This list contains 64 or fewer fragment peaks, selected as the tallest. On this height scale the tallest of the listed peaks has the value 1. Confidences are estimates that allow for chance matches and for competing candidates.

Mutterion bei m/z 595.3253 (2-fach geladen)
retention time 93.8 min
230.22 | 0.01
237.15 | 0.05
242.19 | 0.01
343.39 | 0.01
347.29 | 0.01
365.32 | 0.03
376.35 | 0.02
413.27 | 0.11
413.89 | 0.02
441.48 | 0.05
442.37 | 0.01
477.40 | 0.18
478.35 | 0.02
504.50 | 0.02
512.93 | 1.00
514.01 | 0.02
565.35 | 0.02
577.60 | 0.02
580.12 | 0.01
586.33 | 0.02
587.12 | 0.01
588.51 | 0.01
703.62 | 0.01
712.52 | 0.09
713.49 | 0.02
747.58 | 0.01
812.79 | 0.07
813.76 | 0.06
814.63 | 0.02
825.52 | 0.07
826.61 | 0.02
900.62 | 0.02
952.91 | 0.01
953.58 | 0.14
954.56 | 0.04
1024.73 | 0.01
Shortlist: {"(tmt)-TYAFLQAF": "99%"}
Mods: a TMT 6/10/11-plex tag on the N-terminus
Chemical formula: C56[13C]4H85N10[15N]O14
Theoretical neutral mass: 1188.6382 Da
Precursor error: -1.8 ppm
Share of listed intensity explained: 29%
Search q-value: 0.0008
Protein's organism: Synechococcus elongatus
Observed mass: 1188.636 Da
Specificity: one end was not made by the enzyme
Stretches of unproven order: T1-F4, A7-F8
Annotation:
230.22 | 0.01 ?
237.15 | 0.05 y2
242.19 | 0.01 ?
343.39 | 0.01 ?
347.29 | 0.01 ?
365.32 | 0.03 y3
376.35 | 0.02 ?
413.27 | 0.11 ?
413.89 | 0.02 ?
441.48 | 0.05 ?
442.37 | 0.01 ?
477.40 | 0.18 b2-NH3 or b6 2+
478.35 | 0.02 ?
504.50 | 0.02 ?
512.93 | 1.00 ?
514.01 | 0.02 ?
565.35 | 0.02 ?
577.60 | 0.02 ?
580.12 | 0.01 ?
586.33 | 0.02 p-H2O 2+
587.12 | 0.01 ?
588.51 | 0.01 ?
703.62 | 0.01 ?
712.52 | 0.09 b4
713.49 | 0.02 b4 isotope
747.58 | 0.01 ?
812.79 | 0.07 ?
813.76 | 0.06 ?
814.63 | 0.02 ?
825.52 | 0.07 b5
826.61 | 0.02 b5 isotope
900.62 | 0.02 ?
952.91 | 0.01 ?
953.58 | 0.14 b6
954.56 | 0.04 b6 isotope
1024.73 | 0.01 ?

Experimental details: Organism: Synechococcus elongatus PCC 7942 = FACHB-805. Pellet and supernatant proteins chloroform-methanol extracted, trypsin digested, TMT labelled and fractionated; nano C18 Reprosil column, 180 min ACN gradient, Orbitrap Fusion Lumos DDA top20 HCD. Recorded for this sample: strain: PCC 7942; time: dusk; extract: insoluble pellet fraction. Digestion of the proteins employed trypsin. Instrument: Orbitrap Fusion Lumos (fragmentation by CID). MS2 resolution: low (0.5 m/z tolerance).